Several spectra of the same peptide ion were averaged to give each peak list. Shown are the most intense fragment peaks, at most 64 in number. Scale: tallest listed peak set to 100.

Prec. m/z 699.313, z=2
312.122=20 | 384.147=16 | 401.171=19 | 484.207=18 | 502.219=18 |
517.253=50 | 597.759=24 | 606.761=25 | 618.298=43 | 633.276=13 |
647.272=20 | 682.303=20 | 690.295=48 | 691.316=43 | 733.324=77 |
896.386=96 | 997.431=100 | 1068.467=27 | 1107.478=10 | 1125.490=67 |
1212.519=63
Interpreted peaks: [(517.253, "y5"), (618.298, "y6"), (733.324, "y7"), (896.386, "y8"), (997.431, "y9"), (1068.467, "y10"), (1125.490, "y11"), (1212.519, "y12"), (606.761, "y12^2"), (401.171, "b5"), (502.219, "b6"), (1107.478, "y11-H2O"), (597.759, "y12-H2O^2"), (633.276, "y13-H2O^2"), (312.122, "b4-H2O"), (384.147, "b5-NH3"), (484.207, "b6-H2O"), (647.272, "b7-H2O"), (690.295, "prec-H2O^2")]
Proposed sequence: NASGATYDTPDSAK (prob. 99%)
Formula: C57H88N16O25 | Calculated mass: 1396.6107 Da | Share of listed intensity explained: 92% | Cleavages seen: 8 of 13

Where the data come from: The sample was sourced from Zea mays. Note that fragmentation was by CID.